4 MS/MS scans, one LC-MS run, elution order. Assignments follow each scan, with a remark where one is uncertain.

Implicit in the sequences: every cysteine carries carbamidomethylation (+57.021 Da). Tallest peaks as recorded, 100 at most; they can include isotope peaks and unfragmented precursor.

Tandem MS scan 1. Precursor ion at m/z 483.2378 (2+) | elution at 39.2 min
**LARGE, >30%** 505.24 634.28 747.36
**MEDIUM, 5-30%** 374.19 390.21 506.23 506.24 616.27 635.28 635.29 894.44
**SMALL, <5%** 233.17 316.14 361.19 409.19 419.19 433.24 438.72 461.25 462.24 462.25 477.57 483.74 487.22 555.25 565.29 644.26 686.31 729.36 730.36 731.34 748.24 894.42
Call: AFLEDGSAR 99%
PTMs: none
Molecular formula: C41H64N12O15
Backbone bonds with an ion: 5 of 8
Order taken from the database: G6-R9
Interpreted peaks: 390.21 [y4+] | 505.24 [y5+] | 634.28 [y6+] | 747.36 [y7+] | 374.19 [y7++] | 894.44 [y8+] | 461.25 [b4+] | 487.22 [y5-H2O+] | 616.27 [y6-H2O+] | 729.36 [y7-H2O+] | 438.72 [y8-H2O++] | 433.24 [a4+] | 506.24 [y5+ iso1] | 635.28 [y6+ iso1] | 635.29 [y6+ iso1]

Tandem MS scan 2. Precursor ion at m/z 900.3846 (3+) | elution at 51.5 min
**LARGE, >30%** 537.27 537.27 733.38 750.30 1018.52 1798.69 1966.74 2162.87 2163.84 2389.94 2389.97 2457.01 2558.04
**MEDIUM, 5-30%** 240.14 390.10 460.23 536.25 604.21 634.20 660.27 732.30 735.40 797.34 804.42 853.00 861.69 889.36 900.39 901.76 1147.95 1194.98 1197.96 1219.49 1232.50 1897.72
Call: AAPAPEPVADVCSDSD(-h2o)NDGVCDNVDK 15%; else AAPAPEPVADVCSDSDND(-h2o)GVCDNVDK 15%
Interpreted peaks (first sequence): 750.30 [y6+] | 1232.50 [y11+] | 660.27 [y12++] | 1966.74 [y18+] | 2162.87 [y20+] | 1194.98 [y22++] | 240.14 [b3+] | 537.27 [b6+] | 733.38 [b8+] | 804.42 [b9+] | 1018.52 [b11+] | 732.30 [y6-H2O+] | 889.36 [y8-NH3+]

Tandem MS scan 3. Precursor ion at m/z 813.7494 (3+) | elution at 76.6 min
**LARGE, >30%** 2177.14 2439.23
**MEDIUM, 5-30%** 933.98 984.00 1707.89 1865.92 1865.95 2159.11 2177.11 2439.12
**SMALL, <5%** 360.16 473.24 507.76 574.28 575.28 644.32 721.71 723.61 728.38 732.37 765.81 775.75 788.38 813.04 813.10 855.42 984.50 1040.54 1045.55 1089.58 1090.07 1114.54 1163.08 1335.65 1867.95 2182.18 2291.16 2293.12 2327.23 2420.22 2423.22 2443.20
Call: FDPLTGTPLTHEACDQLTVVPK 90%
PTMs: only the fixed ones
Molecular formula: C108H171N27O35S
Backbone bonds with an ion: 6 of 21
Order taken from the database: F1-D2, G6-T7, P8-P21
Interpreted peaks: 1707.89 [y15+] | 1865.95 [y17+] | 984.00 [y18++] | 1040.54 [y19++] | 2177.14 [y20+] | 360.16 [b3+] | 473.24 [b4+] | 574.28 [b5+] | 732.37 [b7+] | 2293.12 [b21+] | 2159.11 [y20-H2O+] | 2439.23 [precursor+] | 984.50 [y18++ iso1]

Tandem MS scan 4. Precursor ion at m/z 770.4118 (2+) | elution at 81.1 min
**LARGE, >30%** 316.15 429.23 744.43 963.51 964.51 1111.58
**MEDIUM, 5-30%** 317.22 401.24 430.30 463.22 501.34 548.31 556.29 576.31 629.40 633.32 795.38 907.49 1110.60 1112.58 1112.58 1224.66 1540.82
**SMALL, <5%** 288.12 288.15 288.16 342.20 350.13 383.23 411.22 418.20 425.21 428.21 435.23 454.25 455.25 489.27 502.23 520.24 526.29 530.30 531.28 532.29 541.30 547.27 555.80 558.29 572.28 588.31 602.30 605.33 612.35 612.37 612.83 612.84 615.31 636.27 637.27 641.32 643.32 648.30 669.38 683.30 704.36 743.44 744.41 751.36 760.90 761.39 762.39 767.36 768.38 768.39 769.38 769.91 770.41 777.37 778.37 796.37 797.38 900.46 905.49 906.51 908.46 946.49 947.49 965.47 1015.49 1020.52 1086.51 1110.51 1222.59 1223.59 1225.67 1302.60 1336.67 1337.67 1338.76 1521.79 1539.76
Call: SDLLFGYN(deam)QAILGK 98%
PTMs: deamidation on N8
Molecular formula: C71H110N16O22
Backbone bonds with an ion: 11 of 13
Order taken from the database: S1-D2, G13-K14
Interpreted peaks: 317.22 [y3+] | 430.30 [y4+] | 501.34 [y5+] | 629.40 [y6+] | 744.43 [y7+] | 907.49 [y8+] | 454.25 [y8++] | 1111.58 [y10+] | 556.29 [y10++] | 1224.66 [y11+] | 612.83 [y11++] | 669.38 [y12++] | 316.15 [b3+] | 429.23 [b4+] | 576.31 [b5+] | 633.32 [b6+] | 1110.51 [b10+] | 1336.67 [b12+] | 612.37 [y6-NH3+] | 411.22 [b4-H2O+] | 558.29 [b5-H2O+] | 615.31 [b6-H2O+] | 288.16 [a3+] | 401.24 [a4+] | 548.31 [a5+] | 605.33 [a6+] | 770.41 [precursor++] | 428.21 [int. N(deam)QAI] | 489.27 [int. DLLF] | 1112.58 [y10+ iso1] | 1112.58 [y10+ iso1] | 1225.67 [y11+ iso1] | 1337.67 [b12+ iso1]

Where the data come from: Protease for the digest: trypsin. Acquired on timsTOF HT.